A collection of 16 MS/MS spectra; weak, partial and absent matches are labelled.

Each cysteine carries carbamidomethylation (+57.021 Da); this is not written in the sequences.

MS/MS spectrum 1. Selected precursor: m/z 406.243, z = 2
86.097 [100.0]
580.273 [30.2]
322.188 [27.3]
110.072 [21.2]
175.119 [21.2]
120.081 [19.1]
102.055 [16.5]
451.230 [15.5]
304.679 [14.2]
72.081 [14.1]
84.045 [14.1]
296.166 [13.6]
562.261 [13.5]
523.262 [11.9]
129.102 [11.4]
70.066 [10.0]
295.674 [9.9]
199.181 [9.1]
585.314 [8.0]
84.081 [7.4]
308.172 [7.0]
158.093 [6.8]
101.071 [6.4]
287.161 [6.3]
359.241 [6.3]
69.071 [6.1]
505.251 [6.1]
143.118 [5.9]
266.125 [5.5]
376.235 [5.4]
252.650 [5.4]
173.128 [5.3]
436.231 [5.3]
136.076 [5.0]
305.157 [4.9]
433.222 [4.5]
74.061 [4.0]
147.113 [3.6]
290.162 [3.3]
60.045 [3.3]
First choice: not identified

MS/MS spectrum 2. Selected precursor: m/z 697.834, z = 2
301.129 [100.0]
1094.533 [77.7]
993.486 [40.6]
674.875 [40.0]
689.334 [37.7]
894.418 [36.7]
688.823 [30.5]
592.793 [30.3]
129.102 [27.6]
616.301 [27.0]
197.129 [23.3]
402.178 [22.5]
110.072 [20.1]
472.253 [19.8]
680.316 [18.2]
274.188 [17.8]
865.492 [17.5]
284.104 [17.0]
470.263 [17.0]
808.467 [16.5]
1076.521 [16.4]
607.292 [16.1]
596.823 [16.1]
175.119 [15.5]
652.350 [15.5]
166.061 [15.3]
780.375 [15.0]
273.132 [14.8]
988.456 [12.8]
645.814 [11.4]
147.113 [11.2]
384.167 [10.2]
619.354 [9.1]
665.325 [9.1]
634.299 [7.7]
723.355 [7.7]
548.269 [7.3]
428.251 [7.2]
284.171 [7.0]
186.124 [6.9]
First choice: unknown

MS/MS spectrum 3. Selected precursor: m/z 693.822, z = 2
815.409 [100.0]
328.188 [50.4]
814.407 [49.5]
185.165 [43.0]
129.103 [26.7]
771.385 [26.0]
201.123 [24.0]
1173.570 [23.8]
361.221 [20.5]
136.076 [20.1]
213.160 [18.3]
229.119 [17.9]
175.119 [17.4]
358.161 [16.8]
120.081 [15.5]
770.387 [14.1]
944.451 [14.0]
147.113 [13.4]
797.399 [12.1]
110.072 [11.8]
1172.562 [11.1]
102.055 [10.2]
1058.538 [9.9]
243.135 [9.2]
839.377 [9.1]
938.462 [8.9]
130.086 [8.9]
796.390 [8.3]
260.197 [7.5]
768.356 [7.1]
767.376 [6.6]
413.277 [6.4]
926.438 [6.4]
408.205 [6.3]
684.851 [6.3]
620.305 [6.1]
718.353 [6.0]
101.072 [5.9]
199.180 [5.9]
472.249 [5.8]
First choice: none found

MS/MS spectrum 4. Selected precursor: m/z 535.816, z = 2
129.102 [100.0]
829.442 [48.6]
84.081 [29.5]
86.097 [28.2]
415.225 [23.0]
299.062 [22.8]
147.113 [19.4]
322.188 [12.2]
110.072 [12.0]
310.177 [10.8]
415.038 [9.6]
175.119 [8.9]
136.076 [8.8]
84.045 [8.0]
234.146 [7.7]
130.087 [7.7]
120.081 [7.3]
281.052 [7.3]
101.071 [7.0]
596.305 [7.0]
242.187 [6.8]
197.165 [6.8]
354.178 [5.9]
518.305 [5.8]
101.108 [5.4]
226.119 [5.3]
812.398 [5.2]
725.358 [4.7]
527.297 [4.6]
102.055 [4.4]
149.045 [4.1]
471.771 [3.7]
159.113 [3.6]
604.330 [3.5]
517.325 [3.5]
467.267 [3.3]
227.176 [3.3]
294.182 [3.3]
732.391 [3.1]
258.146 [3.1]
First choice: KIPQQLESK - high, 95%
Molecular formula: C47H83N13O15; Cleavages seen: 6 of 8; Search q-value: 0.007
Fragment annotation:
129.102 [100.0] "y1-H2O+"
829.442 [48.6] "y7+"
84.081 [29.5] "imm(K-NH3)"
86.097 [28.2] "imm(L/I)"
415.225 [23.0] "y7++"
299.062 [22.8] "n/a"
147.113 [19.4] "y1+"
322.188 [12.2] "n/a"
110.072 [12.0] "n/a"
310.177 [10.8] "n/a"
415.038 [9.6] "n/a"
175.119 [8.9] "n/a"
136.076 [8.8] "n/a"
84.045 [8.0] "imm(E-H2O)"
234.146 [7.7] "y2+"
130.087 [7.7] "y1-NH3+"
120.081 [7.3] "n/a"
281.052 [7.3] "n/a"
101.071 [7.0] "imm(Q)"
596.305 [7.0] "internal-PQQLE"
242.187 [6.8] "b2+"
197.165 [6.8] "n/a"
354.178 [5.9] "internal-PQQ"
518.305 [5.8] "n/a"
101.108 [5.4] "a1+"
226.119 [5.3] "n/a"
812.398 [5.2] "n/a"
725.358 [4.7] "n/a"
527.297 [4.6] "p-NH3++"
102.055 [4.4] "imm(E)"
149.045 [4.1] "n/a"
471.771 [3.7] "y8++"
159.113 [3.6] "n/a"
604.330 [3.5] "y5+"
517.325 [3.5] "n/a"
467.267 [3.3] "n/a"
227.176 [3.3] "n/a"
294.182 [3.3] "n/a"
732.391 [3.1] "y6+"
258.146 [3.1] "n/a"

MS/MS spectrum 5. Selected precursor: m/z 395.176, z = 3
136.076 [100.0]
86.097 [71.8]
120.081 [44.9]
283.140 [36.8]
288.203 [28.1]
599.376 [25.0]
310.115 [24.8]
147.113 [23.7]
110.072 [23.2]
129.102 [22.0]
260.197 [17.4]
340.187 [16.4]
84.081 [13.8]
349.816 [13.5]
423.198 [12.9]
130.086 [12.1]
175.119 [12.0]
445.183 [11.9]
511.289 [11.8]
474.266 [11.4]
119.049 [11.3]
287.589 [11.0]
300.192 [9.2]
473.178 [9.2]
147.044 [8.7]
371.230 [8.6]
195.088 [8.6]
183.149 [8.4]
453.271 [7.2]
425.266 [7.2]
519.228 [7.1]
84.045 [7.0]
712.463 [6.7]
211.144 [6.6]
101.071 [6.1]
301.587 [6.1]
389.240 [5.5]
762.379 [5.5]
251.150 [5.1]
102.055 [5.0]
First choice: not identified

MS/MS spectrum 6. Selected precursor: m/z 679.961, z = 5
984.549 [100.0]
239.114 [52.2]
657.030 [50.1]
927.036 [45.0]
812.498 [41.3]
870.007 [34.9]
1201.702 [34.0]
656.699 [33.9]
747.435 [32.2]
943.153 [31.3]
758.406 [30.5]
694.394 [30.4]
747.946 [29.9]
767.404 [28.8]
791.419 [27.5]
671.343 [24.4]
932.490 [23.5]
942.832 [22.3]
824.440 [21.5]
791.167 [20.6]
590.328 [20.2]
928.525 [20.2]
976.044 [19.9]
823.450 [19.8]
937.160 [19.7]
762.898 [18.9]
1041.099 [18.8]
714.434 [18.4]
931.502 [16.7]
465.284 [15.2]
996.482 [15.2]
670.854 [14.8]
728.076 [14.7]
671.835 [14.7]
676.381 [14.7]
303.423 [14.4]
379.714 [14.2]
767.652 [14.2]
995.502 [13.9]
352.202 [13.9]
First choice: no peptide assigned

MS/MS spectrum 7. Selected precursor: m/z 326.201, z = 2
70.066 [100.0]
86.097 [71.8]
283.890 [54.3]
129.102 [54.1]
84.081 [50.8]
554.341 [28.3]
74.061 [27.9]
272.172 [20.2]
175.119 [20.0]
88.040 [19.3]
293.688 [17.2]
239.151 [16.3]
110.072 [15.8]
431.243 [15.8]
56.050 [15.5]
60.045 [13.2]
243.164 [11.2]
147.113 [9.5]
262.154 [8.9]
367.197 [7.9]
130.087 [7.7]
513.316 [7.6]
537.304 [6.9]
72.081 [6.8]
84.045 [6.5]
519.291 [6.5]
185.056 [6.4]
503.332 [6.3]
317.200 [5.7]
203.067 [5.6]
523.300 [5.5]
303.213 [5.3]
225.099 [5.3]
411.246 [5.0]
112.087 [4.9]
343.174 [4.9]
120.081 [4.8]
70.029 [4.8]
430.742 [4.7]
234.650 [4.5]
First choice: unidentified

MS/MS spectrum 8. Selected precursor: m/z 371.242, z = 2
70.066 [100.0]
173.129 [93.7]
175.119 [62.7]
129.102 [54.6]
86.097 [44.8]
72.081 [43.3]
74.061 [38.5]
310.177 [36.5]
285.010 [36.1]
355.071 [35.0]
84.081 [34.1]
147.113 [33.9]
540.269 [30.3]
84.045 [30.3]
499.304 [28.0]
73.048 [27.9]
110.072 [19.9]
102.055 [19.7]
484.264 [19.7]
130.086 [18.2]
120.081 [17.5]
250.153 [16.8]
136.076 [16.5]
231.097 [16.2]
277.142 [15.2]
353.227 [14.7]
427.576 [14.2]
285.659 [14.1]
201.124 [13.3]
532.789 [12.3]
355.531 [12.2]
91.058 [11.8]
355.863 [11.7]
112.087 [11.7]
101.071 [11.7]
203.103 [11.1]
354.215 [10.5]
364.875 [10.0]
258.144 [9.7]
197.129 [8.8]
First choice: no reliable match

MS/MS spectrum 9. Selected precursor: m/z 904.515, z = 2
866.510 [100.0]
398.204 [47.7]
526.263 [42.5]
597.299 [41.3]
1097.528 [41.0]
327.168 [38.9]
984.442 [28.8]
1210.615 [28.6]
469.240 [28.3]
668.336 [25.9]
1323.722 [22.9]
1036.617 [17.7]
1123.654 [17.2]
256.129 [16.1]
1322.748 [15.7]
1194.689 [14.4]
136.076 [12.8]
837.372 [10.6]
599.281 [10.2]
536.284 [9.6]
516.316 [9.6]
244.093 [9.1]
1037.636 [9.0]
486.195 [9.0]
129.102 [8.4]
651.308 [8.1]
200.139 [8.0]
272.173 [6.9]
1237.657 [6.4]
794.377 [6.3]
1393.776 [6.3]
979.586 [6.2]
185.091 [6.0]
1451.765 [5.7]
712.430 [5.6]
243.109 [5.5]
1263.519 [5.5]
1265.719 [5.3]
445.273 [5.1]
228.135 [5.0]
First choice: no peptide assigned

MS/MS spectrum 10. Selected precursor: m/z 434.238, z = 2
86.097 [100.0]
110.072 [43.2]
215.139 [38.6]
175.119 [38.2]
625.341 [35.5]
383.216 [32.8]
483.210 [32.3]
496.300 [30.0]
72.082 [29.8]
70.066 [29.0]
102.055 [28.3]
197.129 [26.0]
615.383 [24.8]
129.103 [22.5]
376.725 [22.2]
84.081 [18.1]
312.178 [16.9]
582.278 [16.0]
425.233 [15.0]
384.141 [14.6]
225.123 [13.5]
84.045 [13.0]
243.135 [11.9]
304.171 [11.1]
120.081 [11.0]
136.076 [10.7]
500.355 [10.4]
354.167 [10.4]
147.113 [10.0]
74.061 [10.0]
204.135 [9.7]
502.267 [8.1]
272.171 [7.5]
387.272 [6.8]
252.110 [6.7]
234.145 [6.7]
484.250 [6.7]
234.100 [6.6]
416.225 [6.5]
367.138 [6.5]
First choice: ELELAHR - high, 90%
Molecular formula: C37H62N12O12; Cleavages seen: 5 of 6; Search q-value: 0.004
Fragment annotation:
86.097 [100.0] "imm(L/I)"
110.072 [43.2] "imm(H)"
215.139 [38.6] "a2+"
175.119 [38.2] "y1+"
625.341 [35.5] "y5+"
383.216 [32.8] "y3+"
483.210 [32.3] "n/a"
496.300 [30.0] "y4+"
72.082 [29.8] "n/a"
70.066 [29.0] "n/a"
102.055 [28.3] "a1+"
197.129 [26.0] "n/a"
615.383 [24.8] "n/a"
129.103 [22.5] "n/a"
376.725 [22.2] "n/a"
84.081 [18.1] "n/a"
312.178 [16.9] "y2+"
582.278 [16.0] "n/a"
425.233 [15.0] "p-H2O++"
384.141 [14.6] "n/a"
225.123 [13.5] "b2-H2O+"
84.045 [13.0] "imm(E-H2O)"
243.135 [11.9] "b2+"
304.171 [11.1] "y5-H2O++"
120.081 [11.0] "n/a"
136.076 [10.7] "n/a"
500.355 [10.4] "n/a"
354.167 [10.4] "b3-H2O+"
147.113 [10.0] "n/a"
74.061 [10.0] "n/a"
204.135 [9.7] "n/a"
502.267 [8.1] "n/a"
272.171 [7.5] "n/a"
387.272 [6.8] "n/a"
252.110 [6.7] "n/a"
234.145 [6.7] "n/a"
484.250 [6.7] "n/a"
234.100 [6.6] "n/a"
416.225 [6.5] "n/a"
367.138 [6.5] "n/a"

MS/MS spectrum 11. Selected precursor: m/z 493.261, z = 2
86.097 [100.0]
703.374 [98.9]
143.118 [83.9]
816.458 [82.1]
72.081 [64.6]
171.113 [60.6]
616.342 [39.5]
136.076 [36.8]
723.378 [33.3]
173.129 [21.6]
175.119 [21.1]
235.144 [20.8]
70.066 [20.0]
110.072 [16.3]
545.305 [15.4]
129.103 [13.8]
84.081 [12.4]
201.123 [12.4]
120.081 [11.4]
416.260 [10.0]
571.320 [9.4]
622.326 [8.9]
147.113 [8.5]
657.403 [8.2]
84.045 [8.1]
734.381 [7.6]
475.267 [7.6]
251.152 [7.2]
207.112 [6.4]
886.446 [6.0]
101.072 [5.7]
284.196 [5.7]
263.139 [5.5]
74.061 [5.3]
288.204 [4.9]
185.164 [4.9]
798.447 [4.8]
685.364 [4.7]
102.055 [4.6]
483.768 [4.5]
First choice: VYTFNSVR - high, 85%; another sequence or form - very low, 15%
Molecular formula: C45H68N12O13; Cleavages seen: 5 of 7; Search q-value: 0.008
Fragment annotation:
86.097 [100.0] "n/a"
703.374 [98.9] "n/a"
143.118 [83.9] "n/a"
816.458 [82.1] "n/a"
72.081 [64.6] "imm(V)"
171.113 [60.6] "n/a"
616.342 [39.5] "n/a"
136.076 [36.8] "imm(Y)"
723.378 [33.3] "y6+"
173.129 [21.6] "n/a"
175.119 [21.1] "y1+"
235.144 [20.8] "a2+"
70.066 [20.0] "n/a"
110.072 [16.3] "n/a"
545.305 [15.4] "n/a"
129.103 [13.8] "n/a"
84.081 [12.4] "n/a"
201.123 [12.4] "n/a"
120.081 [11.4] "imm(F)"
416.260 [10.0] "n/a"
571.320 [9.4] "n/a"
622.326 [8.9] "y5+"
147.113 [8.5] "n/a"
657.403 [8.2] "n/a"
84.045 [8.1] "n/a"
734.381 [7.6] "n/a"
475.267 [7.6] "y4+"
251.152 [7.2] "n/a"
207.112 [6.4] "n/a"
886.446 [6.0] "y7+"
101.072 [5.7] "n/a"
284.196 [5.7] "n/a"
263.139 [5.5] "b2+"
74.061 [5.3] "imm(T)"
288.204 [4.9] "n/a"
185.164 [4.9] "n/a"
798.447 [4.8] "n/a"
685.364 [4.7] "n/a"
102.055 [4.6] "n/a"
483.768 [4.5] "n/a"

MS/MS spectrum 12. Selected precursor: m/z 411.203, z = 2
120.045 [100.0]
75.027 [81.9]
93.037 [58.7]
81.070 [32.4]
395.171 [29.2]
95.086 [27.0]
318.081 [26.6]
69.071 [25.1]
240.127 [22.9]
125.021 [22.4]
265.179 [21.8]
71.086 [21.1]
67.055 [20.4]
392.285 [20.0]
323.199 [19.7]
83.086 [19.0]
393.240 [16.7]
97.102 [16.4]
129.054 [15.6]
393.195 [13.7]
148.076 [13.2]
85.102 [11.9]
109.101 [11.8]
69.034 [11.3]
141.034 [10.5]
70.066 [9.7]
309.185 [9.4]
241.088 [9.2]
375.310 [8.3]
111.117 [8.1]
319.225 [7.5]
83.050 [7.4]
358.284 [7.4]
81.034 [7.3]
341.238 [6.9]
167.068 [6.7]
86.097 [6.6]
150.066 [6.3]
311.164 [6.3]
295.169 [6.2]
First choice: unknown

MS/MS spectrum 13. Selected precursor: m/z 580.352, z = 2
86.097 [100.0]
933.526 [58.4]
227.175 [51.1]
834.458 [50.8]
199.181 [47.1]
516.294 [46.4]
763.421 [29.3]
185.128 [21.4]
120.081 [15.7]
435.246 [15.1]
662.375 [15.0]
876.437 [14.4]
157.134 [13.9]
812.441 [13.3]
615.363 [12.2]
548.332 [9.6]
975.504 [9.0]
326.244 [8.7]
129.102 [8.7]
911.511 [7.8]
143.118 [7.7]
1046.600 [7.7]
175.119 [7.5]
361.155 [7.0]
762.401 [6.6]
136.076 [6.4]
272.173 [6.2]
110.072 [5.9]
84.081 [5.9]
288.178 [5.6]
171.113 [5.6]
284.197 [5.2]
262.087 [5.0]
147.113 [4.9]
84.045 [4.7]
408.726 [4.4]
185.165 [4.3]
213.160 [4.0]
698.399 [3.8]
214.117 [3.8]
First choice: no confident match

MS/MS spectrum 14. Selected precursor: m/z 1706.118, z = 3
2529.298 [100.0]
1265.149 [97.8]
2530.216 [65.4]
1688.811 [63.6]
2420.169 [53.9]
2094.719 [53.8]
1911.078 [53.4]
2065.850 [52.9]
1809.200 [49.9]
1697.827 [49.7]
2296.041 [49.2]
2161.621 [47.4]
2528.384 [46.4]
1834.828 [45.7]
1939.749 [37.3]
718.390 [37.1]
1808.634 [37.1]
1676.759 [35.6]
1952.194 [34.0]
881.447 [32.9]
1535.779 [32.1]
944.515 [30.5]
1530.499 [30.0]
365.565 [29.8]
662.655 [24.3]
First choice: none found

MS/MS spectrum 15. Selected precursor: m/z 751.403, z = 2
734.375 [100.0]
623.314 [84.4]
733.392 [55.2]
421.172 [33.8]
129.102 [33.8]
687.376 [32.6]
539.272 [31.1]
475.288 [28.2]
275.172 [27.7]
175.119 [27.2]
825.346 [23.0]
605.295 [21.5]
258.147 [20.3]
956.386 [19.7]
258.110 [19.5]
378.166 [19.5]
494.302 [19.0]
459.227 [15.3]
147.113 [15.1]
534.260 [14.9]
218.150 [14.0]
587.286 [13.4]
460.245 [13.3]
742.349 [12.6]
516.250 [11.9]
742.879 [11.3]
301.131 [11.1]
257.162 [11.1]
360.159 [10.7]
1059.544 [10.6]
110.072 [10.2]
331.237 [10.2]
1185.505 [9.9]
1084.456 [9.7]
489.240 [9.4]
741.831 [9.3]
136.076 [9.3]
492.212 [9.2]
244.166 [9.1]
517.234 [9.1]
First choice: not identified

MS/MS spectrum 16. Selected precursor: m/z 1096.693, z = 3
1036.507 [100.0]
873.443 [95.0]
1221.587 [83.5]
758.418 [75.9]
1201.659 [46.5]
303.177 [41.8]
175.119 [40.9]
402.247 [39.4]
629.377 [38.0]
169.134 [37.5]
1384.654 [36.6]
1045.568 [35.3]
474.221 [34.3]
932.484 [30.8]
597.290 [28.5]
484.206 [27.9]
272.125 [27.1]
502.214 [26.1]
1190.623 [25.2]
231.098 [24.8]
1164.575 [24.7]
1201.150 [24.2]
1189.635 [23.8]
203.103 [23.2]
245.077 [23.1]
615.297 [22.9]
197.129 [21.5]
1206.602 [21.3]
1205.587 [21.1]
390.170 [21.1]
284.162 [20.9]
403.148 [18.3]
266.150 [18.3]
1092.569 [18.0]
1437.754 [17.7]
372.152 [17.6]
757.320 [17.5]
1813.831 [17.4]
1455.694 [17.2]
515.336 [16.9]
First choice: no peptide assigned

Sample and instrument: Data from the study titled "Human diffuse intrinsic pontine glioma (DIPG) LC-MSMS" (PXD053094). The sample material stems from Homo sapiens. The study examines how H3.3K27M oncohistones drive CREB5/ID1 expression to sustain stem-like states in diffuse intrinsic pontine glioma cells, and how CREB5 cooperates with BRG1. Flag-tag immunoprecipitation coupled with mass spectrometry was used to identify interaction partners of a Flag-tagged bait, compared with an empty-vector control. Whole-cell lysates of DIPG cells immunoprecipitated with anti-Flag affinity gel, eluates run on SDS-PAGE, Coomassie-stained bands excised, in-gel digested and analysed by LC-MS/MS on a Q Exactive HF; database search against human UniProt at 1% FDR. Digestion of the proteins employed trypsin. The fragmentation method was HCD, and the measurements were made on Q Exactive HF.